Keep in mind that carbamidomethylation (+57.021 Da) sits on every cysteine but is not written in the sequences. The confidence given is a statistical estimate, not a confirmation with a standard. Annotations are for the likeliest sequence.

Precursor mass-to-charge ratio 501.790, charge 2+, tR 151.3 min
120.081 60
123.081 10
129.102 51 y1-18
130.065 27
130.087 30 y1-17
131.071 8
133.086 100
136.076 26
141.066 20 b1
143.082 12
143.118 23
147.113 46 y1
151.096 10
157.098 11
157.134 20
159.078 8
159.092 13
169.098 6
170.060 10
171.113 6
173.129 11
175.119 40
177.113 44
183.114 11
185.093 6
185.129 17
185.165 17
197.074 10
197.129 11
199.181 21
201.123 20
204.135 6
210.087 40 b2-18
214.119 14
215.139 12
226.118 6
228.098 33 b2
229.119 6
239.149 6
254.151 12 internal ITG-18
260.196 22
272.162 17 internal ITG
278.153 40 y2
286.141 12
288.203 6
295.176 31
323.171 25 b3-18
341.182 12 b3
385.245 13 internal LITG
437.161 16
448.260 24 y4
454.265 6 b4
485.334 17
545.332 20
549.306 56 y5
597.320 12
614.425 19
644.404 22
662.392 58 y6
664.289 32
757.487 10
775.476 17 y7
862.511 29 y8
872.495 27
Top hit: (carb)-PSLITGIMK
Estimated confidence: very likely
Other contenders: none
PTMs: carbamylation on the N-terminus
Elemental formula: C44H79N11O13S
Calculated monoisotopic mass: 1001.5580 Da
Share of listed intensity explained: 38%
Backbone bonds with an ion: 7 of 8
Order taken from the database: G6-I7

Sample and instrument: Species sampled: Homo sapiens. Recorded for this sample: run type: fraction series; strain: HEK293; material: cells; dose: 250 µg peptide; fraction: 05. Protease used: trypsin. Fragmentation was done with HCD.